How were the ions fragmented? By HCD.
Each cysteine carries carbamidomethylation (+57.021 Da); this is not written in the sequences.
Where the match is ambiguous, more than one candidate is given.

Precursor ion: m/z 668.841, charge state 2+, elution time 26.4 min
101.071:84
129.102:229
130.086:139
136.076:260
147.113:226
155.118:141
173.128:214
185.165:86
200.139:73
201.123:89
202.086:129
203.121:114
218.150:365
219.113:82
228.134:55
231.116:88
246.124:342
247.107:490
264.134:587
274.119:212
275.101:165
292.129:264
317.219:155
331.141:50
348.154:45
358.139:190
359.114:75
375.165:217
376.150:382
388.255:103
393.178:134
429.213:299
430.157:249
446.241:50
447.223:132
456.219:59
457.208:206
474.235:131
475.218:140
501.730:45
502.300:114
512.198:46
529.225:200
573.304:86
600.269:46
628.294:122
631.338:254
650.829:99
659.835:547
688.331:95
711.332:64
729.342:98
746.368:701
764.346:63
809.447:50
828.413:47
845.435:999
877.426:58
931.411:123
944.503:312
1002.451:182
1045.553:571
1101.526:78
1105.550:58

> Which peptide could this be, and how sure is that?
QYTVVDENAVAK, 0.99

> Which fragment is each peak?
a1 at 101.071, y1-H2O at 129.102, y1-NH3 at 130.086, Imm-Y at 136.076, y1 at 147.113, y2-H2O at 200.139, y2-NH3 at 201.123, y2 at 218.150, a2 at 264.134, b2-H2O at 274.119, b2-NH3 at 275.101, b2 at 292.129, y3 at 317.219, b3-H2O at 375.165, b3-NH3 at 376.150, y4 at 388.255, b3 at 393.178, internal-DENA at 430.157, b4-H2O at 474.235, b4-NH3 at 475.218, y5 at 502.300, b5-H2O at 573.304, y6 at 631.338, parent-H2O^2 at 659.835, b6-H2O at 688.331, y7-NH3 at 729.342, y7 at 746.368, y8-NH3 at 828.413, y8 at 845.435, b8-H2O at 931.411, y9 at 944.503, b9-H2O at 1002.451, y10 at 1045.553, b10-H2O at 1101.526

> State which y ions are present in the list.
y1, y2, y3, y4, y5, y6, y7, y8, y9 and y10.